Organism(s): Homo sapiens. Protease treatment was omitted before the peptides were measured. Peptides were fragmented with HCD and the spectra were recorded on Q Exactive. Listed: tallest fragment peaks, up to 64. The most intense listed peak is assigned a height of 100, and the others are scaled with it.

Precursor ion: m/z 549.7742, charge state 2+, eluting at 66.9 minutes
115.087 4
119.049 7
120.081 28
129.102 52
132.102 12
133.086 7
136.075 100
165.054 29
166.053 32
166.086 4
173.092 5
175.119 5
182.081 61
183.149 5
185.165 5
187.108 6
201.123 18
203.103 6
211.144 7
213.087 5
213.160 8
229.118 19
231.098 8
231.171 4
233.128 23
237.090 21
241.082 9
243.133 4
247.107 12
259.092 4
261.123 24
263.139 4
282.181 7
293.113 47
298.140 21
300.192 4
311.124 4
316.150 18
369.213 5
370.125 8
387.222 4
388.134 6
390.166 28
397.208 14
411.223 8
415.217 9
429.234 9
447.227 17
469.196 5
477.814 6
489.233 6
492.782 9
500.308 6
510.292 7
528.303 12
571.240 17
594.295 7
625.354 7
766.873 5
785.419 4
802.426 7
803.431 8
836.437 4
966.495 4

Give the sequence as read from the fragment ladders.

The uncharged mass of the precursor at m/z 549.7742 (2+) is 1097.534 Da.

y ladder (C-terminus first), start = water + proton (19.018):
y1 182.081: +163.063 = Y
y2 311.124: +129.043 = E
y4 571.240: +260.116 = a mass that would fit L/I + M(+15.99), or P + Y
From the final y ion to the full peptide (MH+): 527.30 = an unassigned stretch

b series read N-terminus first; origin at a proton (1.007):
b2 229.118: +228.111 = a mass that would fit D + L/I, or E + V, or M + P
b3 316.150: +87.032 = S
b4 415.217: +99.067 = V
b5 528.303: +113.086 = L/I
b6 625.354: +97.051 = P
Step from the final b ion to the whole peptide (MH+ - H2O): 455.18 = an unassigned stretch

Between the cleavages of b 625.354 and y 311.124, by the precursor mass: 163.07 = Y

Partial sequence: [228.111 Da]SVLPYEY. Read L as L or I.

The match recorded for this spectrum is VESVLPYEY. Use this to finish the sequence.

VE weighs 228.111, for the gap of 228.111.
Calculated mass 1097.528 Da; observed 1097.534 Da.

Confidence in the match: 0.90
Ion assignments: 136.075 immonium Y, 182.081 y(1), 183.149 int. LP-28, 185.165 int. VL-28, 187.108 int. SV, 201.123 a(2), 211.144 int. LP, 213.160 int. VL, 229.118 b(2), 233.128 int. PY-28, 261.123 int. PY, 282.181 int. SVL-18, 293.113 y(2)-18, 298.140 b(3)-18, 300.192 int. SVL, 311.124 y(2), 316.150 b(3), 387.222 a(4), 390.166 int. PYE, 397.208 b(4)-18, 415.217 b(4), 429.234 int. ESVL, 500.308 a(5), 510.292 b(5)-18, 528.303 b(5), 571.240 y(4), 625.354 b(6)